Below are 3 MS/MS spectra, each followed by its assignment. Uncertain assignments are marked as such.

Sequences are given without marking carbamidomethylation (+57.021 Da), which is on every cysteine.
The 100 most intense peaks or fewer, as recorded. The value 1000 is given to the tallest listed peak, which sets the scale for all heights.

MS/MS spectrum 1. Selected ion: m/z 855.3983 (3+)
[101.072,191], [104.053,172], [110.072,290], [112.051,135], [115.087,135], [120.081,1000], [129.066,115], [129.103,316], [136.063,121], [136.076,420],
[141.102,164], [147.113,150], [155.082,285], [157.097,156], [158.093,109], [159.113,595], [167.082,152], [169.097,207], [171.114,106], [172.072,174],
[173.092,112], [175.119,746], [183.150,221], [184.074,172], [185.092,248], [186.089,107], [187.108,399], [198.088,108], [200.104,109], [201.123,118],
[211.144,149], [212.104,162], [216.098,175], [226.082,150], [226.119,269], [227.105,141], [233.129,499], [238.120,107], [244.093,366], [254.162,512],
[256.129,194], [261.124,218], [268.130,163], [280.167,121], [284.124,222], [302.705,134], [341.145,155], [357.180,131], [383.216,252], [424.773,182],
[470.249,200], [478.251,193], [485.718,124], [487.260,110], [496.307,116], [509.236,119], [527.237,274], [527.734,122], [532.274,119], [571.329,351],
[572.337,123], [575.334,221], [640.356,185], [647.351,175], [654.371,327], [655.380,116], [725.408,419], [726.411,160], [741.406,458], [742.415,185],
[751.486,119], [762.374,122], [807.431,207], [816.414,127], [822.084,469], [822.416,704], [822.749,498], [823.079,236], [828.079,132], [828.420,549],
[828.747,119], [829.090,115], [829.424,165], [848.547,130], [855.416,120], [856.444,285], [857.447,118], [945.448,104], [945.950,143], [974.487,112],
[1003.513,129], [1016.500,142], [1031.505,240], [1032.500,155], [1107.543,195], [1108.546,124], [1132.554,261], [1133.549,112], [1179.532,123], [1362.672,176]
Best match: RPS(ph)LNHANTMPASPTFDVAASGSR
Est. probability: 85%
Matched peaks: 104.053 [immonium M]; 110.072 [immonium H]; 120.081 [immonium F]; 158.093 [y1-NH3+]; 175.119 [y1+]; 198.088 [ASG-H2O internal]; 216.098 [ASG internal]; 238.120 [PAS-H2O internal]; 254.162 [b2+]; 256.129 [PAS internal]; 357.180 [ASPT internal]; 485.718 [b8++]; 487.260 [b9-H3PO4++]; 527.237 [b9-H2O++]; 527.734 [b9-H2O++ 13C]; 647.351 [y7+]; 762.374 [y8+]; 1107.543 [y11+]; 1108.546 [y11+ 13C]; 1362.672 [y14+]

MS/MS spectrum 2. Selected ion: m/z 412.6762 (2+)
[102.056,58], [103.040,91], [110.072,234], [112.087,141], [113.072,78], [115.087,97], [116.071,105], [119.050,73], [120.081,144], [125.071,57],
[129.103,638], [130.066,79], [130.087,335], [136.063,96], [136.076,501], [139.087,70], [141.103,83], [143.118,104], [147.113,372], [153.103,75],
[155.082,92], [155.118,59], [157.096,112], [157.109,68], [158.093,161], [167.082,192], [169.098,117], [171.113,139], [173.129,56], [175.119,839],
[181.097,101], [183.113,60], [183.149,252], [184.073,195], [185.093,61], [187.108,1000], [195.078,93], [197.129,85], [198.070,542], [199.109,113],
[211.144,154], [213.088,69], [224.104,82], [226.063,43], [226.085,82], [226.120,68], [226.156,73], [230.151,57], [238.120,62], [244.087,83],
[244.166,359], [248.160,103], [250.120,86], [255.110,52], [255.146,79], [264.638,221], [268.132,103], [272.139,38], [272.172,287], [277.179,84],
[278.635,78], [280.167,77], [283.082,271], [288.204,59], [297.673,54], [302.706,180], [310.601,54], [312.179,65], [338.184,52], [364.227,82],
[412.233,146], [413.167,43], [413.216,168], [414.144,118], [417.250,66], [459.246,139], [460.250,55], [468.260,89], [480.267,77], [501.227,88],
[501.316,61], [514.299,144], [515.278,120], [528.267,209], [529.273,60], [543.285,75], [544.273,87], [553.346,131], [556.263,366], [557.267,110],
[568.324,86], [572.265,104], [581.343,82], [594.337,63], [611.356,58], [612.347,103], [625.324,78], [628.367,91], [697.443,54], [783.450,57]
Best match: APGAS(ph)WR
Est. probability: 80%
Matched peaks: 112.087 [immonium R-NH3]; 141.103 [a2+]; 157.109 [y1-H2O+]; 158.093 [y1-NH3+]; 169.098 [b2+]; 175.119 [y1+]; 226.120 [b3+]

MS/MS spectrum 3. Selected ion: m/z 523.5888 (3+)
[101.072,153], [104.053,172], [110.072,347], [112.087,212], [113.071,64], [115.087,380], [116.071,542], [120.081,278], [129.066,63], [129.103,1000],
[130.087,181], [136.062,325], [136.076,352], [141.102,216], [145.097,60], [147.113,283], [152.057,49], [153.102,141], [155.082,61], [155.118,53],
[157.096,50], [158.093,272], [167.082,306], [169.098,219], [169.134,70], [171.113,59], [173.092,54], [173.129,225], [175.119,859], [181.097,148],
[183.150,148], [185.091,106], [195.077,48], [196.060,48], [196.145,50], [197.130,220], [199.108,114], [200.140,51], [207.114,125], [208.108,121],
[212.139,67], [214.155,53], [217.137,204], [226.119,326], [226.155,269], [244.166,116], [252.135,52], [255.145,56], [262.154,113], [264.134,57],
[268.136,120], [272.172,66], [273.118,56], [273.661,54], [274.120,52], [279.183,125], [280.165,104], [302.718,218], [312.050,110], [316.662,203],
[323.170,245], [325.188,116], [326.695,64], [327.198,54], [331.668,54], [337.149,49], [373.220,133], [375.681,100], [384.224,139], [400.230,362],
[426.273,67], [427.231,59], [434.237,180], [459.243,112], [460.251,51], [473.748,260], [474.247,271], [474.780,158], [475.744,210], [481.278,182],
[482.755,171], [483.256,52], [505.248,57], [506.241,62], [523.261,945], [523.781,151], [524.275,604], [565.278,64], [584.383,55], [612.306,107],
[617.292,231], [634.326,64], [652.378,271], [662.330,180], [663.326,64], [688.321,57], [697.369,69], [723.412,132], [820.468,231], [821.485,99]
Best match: QIAKT(ph)PSTPMTASR
Est. probability: 40%
Competing matches: QIAKTPST(ph)PMTASR - 30%; QIAKTPS(ph)TPMTASR - 20%
The fragments leave the site open.
Matched peaks (first sequence): 101.072 [a1+]; 104.053 [immonium M]; 112.087 [immonium R-NH3]; 158.093 [y1-NH3+]; 175.119 [y1+]; 212.139 [b4-H2O++]; 214.155 [a2+]; 262.154 [y2+]; 331.668 [y6++]; 434.237 [y4+]; 565.278 [y5+]; 662.330 [y6+]

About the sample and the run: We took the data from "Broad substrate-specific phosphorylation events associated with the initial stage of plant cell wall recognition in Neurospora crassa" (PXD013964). The material is from Neurospora crassa. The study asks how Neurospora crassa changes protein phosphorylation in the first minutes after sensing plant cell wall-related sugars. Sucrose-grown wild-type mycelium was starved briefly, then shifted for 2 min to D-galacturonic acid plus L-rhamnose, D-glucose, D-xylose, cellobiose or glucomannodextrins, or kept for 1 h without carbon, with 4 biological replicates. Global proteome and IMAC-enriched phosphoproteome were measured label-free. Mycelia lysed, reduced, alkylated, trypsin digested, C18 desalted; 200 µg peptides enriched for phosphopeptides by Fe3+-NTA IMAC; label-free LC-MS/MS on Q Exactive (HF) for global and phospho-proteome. Sample conditions: strain: FGSC 2489; genotype: wild type; medium: Vogel's salts, pre-grown on 2% sucrose; treatment: glucomannodextrins; dose: 2 mM; time: 2 minute; extract: IMAC phosphopeptide enrichment. Digested with trypsin.